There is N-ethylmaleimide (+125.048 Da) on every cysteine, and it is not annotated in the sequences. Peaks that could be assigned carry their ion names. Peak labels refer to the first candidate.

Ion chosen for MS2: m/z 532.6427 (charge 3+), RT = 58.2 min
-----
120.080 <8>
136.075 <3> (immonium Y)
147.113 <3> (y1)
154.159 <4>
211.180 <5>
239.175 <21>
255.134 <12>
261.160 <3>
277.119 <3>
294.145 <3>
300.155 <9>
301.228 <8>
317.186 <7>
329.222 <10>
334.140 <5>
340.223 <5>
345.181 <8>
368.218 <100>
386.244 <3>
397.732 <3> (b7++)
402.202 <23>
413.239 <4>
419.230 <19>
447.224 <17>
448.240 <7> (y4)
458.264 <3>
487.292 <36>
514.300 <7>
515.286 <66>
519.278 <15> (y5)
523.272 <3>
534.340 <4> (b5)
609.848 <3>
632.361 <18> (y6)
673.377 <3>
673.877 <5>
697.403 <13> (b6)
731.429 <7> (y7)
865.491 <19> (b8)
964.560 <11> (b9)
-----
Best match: LVIHAYPAVIATAEK (confident)
PTMs: none
Formula: C75H122N18O20
Monoisotopic mass: 1594.9083 Da
Precursor error: -1.3 ppm
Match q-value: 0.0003

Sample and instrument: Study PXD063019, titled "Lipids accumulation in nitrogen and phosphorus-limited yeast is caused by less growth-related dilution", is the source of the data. Species in the dataset: Yarrowia lipolytica and Rhodotorula toruloides. Digested with trypsin. Fragmentation mode: HCD.